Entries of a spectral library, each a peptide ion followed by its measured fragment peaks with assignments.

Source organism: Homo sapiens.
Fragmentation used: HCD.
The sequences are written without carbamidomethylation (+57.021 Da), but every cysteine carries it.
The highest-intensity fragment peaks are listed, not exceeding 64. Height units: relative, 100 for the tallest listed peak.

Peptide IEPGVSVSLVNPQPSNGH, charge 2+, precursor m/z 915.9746
129.103 2
155.082 15 internal PG
156.077 9 y1
172.108 5
205.119 5
213.099 7 y2
215.140 11 a2
226.156 12
243.135 14 b2
254.151 26 internal PGV
323.173 21 internal PQP
327.142 7 y3
337.186 6
341.183 15 internal PGVS
365.182 8
369.214 3 a4
397.210 6 b4
412.255 3
422.242 19
440.249 12 internal PGVSV
468.284 6 a5
493.219 2 y5-H2O
494.205 5 y5-NH3
496.277 12 b5
509.272 6
511.228 100 y5
527.286 9 internal PGVSVS
565.307 5
604.346 3
622.265 4 y6-NH3
622.357 9
640.372 12
664.368 3 b7-H2O
682.379 6 b7
718.333 3 y7-H2O
719.317 8 y7-NH3
721.421 6
736.339 82 y7
739.439 20
777.392 3
785.901 9 y16-H2O++
786.402 11 y16-NH3++
787.390 7
794.910 82 y16++
832.379 6 y8-H2O
833.367 5
836.456 6
850.380 55 y8
853.477 18
882.502 5 b9
949.452 29 y9
974.466 2
981.561 6 b10
1061.565 3
1062.531 16 y10
1078.589 9 b11-NH3
1132.538 3 y11-NH3
1149.568 41 y11
1248.644 9 y12
1249.622 9
1335.671 26 y13
1434.753 3
1588.814 6 y16
1589.811 6 y16 13C
Certainty: confident

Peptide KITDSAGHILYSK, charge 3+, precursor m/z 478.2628
110.071 27 imm(H)
110.878 5
129.102 100 y1-H2O
129.111 5
130.086 16 y1-NH3
136.075 6 imm(Y)
142.122 5
147.112 18 y1
149.044 14
167.054 7
171.075 7
187.143 7
189.086 5
197.163 23
199.107 4 y3++
199.179 4
216.133 19 y2-H2O
217.081 12
221.083 22
222.083 6
223.062 7
223.081 11
225.041 19
227.040 12
234.143 44 y2
239.093 35
240.094 18
241.092 7
242.185 4 b2
281.049 17
285.008 14
285.227 23
295.102 17
297.100 22
299.060 50
301.056 13
308.169 4 internal GHI
355.067 65
369.120 6
370.120 17
371.120 31
380.720 12 y6++
391.709 5
397.204 34 y3
405.706 19 b8++
432.162 6
448.249 5
462.247 4 b9++
488.263 16 y9++
510.291 31 y4
569.228 6
584.314 5
596.299 21 y11++
623.377 28 y5
624.371 6
673.352 7 b7
682.312 15
752.852 4
760.435 4 y6
795.398 14
810.403 6 b8
817.463 6 y7
888.475 6 y8
975.515 11 y9
Certainty: confident